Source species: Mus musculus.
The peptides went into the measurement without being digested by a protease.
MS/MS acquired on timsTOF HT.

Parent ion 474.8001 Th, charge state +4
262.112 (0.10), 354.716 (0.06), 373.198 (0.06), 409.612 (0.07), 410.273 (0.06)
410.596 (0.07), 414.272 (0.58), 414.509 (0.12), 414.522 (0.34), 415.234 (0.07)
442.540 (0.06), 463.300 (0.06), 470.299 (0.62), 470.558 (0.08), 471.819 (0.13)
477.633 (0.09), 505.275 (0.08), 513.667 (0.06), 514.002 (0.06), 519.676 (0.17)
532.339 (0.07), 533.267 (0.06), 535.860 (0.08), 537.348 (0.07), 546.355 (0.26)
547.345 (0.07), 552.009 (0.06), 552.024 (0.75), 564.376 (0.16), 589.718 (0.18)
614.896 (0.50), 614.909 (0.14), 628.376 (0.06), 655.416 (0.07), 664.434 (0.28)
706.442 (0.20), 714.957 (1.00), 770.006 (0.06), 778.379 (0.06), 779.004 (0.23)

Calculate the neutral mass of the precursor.
Take the m/z, subtract 1.00728, multiply what remains by 4, and you get 1895.171 Da.

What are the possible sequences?
ELPKTVTGKIKRKELR
Match confidence: very strong, 99%
Could also be: n/a

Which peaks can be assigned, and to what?
y10+++	410.273
y14++++	414.272
y14++++ 13C	414.522
y15++++	442.540
y7-NH3++	463.300
p-H2O++++	470.299
y7++	471.819
y13+++	519.676
y8++	535.860
y14+++	552.024
y9++	564.376
y15+++	589.718
y10++	614.896
y11++	664.434
y12-NH3++	706.442
y12++	714.957
y13-H2O++	770.006
y13++	779.004